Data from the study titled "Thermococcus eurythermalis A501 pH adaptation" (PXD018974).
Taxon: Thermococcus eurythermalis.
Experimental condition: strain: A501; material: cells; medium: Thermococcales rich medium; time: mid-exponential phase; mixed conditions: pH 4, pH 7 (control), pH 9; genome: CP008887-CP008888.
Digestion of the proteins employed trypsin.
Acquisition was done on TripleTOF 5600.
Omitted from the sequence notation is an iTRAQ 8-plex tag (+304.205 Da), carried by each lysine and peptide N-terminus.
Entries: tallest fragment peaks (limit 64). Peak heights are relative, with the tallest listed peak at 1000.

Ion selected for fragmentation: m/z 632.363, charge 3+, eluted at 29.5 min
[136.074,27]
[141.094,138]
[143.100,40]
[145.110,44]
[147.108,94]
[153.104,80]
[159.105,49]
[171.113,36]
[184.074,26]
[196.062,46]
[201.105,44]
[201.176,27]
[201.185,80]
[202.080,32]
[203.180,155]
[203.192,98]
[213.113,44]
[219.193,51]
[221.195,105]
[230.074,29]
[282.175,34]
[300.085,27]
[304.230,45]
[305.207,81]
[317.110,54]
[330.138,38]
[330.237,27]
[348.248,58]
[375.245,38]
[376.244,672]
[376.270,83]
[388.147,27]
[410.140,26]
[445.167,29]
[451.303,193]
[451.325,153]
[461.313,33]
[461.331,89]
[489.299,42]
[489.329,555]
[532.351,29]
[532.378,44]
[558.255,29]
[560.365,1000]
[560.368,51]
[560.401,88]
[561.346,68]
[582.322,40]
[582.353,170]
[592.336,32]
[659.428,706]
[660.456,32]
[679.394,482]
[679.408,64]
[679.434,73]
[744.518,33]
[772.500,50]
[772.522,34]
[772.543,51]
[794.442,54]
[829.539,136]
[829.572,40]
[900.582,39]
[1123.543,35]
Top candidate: AIAVIGASNDPMK (very high, 99%)
PTMs: only the fixed ones; Elemental formula: C69[13C]14H143N21[15N]2O24S; Bonds covered: 11 of 12; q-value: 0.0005; Protein match: acetate--CoA ligase (ADP-forming) (TEU_00495, A0A097QR24); Residues: 11-23
Peak assignments: 451.325 = y1, 582.353 = y2, 679.408 = y3, 794.442 = y4, 1123.543 = y8, 376.244 = b1, 489.329 = b2, 560.368 = b3, 659.428 = b4, 772.522 = b5, 829.539 = b6, 900.582 = b7, 348.248 = a1, 461.331 = a2, 532.378 = a3, 744.518 = a5, 171.113 = int(AV), 184.074 = int(SN-H2O), 202.080 = int(SN), 230.074 = int(ND), 317.110 = int(SND), 330.138 = int(GASN), 388.147 = int(ASND), 305.207 = cleaved tag